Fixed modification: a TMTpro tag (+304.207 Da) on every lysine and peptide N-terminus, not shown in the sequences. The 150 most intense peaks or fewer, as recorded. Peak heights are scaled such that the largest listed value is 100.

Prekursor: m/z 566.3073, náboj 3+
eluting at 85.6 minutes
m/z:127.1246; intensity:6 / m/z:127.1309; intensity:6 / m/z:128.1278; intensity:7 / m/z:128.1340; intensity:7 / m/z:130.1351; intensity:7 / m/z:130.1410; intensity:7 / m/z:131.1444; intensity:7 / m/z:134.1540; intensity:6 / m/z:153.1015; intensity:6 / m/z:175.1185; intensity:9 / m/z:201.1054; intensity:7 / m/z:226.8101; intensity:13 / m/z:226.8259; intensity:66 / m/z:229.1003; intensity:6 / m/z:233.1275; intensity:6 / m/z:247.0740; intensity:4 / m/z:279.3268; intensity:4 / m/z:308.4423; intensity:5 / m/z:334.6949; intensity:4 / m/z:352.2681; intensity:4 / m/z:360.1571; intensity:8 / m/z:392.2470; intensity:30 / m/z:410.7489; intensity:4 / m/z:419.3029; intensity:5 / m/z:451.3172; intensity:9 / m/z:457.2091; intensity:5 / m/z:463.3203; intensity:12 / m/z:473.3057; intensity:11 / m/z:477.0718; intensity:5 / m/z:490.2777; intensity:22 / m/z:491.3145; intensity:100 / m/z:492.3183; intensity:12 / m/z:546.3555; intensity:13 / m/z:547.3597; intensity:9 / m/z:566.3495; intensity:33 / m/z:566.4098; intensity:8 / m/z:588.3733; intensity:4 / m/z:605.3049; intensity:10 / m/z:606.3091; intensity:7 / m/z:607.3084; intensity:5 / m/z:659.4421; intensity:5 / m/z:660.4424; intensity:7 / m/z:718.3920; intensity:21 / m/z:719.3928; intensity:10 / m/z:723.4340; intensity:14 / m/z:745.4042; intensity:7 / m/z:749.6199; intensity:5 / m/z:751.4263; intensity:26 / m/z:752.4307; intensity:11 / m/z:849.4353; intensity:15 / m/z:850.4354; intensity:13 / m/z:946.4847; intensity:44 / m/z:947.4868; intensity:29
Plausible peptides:
#1 SVPYPMLDMIAR (0.99)
Modified residues: only the fixed ones; Calculated mass: 1695.9013 Da; Bond coverage: 9 of 11; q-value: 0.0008; Order not shown by the fragments: M9-A11
Labelled peaks: [(491.3145, "b2"), (946.4847, "y8"), (392.2470, "b1"), (947.4868, "y8 M+1"), (751.4263, "b4"), (490.2777, "y4"), (718.3920, "y6"), (849.4353, "y7"), (723.4340, "a4"), (850.4354, "y7 M+1"), (463.3203, "a2"), (492.3183, "b2 M+1"), (473.3057, "b2-H2O"), (752.4307, "b4 M+1"), (605.3049, "y5"), (719.3928, "y6 M+1"), (175.1185, "y1"), (360.1571, "MLD internal"), (606.3091, "y5 M+1"), (130.1351, "tag reporter"), (131.1444, "tag reporter"), (201.1054, "PM-CO internal"), (128.1340, "tag reporter"), (130.1410, "tag reporter"), (128.1278, "tag reporter"), (127.1246, "tag reporter"), (134.1540, "tag reporter"), (229.1003, "PM internal"), (127.1309, "tag reporter"), (607.3084, "y5 M+2"), (457.2091, "PMLD internal"), (588.3733, "b3"), (247.0740, "DM internal")]

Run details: The enzyme used for digestion was trypsin. Measured on Orbitrap Fusion Lumos.